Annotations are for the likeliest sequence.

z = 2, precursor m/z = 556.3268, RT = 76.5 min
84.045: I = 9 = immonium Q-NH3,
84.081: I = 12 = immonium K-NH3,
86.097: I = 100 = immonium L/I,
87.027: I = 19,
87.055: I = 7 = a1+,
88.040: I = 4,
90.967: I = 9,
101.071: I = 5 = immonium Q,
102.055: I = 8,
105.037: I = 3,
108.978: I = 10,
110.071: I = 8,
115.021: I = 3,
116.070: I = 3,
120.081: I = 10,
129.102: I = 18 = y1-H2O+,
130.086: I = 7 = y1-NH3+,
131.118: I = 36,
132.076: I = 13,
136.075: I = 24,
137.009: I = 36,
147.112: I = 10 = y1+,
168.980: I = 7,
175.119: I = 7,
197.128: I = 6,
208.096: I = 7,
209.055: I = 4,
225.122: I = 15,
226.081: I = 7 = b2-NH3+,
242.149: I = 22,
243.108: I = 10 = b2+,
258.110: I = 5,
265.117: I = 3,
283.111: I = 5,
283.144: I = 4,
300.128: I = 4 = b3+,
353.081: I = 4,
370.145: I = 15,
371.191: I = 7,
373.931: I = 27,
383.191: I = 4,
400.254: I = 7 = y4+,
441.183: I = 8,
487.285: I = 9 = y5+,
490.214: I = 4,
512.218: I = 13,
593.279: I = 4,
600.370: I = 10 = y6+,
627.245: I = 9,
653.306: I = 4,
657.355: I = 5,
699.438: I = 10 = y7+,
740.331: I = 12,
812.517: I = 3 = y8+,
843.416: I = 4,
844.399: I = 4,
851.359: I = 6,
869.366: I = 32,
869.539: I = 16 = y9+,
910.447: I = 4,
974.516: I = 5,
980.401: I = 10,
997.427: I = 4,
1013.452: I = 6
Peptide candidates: {"NQGLVISGPVK": 0.99}
PTMs: none | Calculated monoisotopic mass: 1110.6397 Da | Error: -0.6 ppm | Intensity explained: 35% | Observed mass: 1110.639 Da

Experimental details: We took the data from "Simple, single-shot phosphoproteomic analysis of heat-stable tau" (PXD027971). Species in the dataset: Macaca mulatta and Rattus norvegicus. Experimental condition: material: dorsolateral prefrontal cortex; time: 15.5 years of age; age group: young; extract: heat-stable fraction, total lysate (unenriched). Peptides were generated by digestion with trypsin. The instrument used was Q Exactive.